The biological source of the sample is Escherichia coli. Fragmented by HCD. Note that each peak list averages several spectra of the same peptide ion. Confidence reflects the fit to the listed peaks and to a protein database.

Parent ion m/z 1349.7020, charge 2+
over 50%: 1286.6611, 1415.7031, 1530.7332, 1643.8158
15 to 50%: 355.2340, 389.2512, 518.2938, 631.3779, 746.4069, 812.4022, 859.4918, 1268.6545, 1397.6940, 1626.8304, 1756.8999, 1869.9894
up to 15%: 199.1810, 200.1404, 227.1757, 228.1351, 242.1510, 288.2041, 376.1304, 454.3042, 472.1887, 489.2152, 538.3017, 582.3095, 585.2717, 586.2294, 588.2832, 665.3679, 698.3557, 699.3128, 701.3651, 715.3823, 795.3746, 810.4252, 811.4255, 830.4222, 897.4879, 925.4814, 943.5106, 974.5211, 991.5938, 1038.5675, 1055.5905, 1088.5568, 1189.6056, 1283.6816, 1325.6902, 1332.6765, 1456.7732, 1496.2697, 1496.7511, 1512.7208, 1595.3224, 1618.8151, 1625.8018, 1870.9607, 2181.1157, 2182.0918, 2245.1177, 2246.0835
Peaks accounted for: 288.20 (y2+ +LR); 389.25 (y3+ +T); 518.29 (y4+ +E); 631.38 (y5+ +I); 746.41 (y6+ +D); 859.49 (y7+ +L); 974.52 (y8+ +D); 1088.56 (y9+ +N); 1189.61 (y10+ +T); 1286.66 (y11+ +P); 1415.70 (y12+ +E); 1530.73 (y13+ +D); 1643.82 (y14+ +L); 1756.90 (y15+ +L); 1869.99 (y16+ +L); 2245.12 (y20+); 227.18 (b2+ +LL); 355.23 (b3+ +Q); 454.30 (b4+ +V); 1055.59 (b10+); 2181.12 (b20+); 1268.65 (y11-H2O+); 1397.69 (y12-H2O+); 1512.72 (y13-H2O+); 1625.80 (y14-H2O+); 665.37 (b7-NH3+); 812.40 (b8-NH3+); 925.48 (b9-NH3+); 991.59 (b10-CH4SO+); 1038.57 (b10-NH3+); 199.18 (a2+); 200.14 (int QV-CO); 228.14 (int QV); 242.15 (int LQ); 376.13 (int GGNM[Oxidation]); 2182.09 (b20+ 13C)
Top hit: LLQVGGNM[Oxidation]LLLDEPTNDLDIETLR
ID confidence: firm, 99%
Mods: oxidation on M8; Monoisotopic mass: 2697.3895 Da; Backbone bonds with an ion: 18 of 23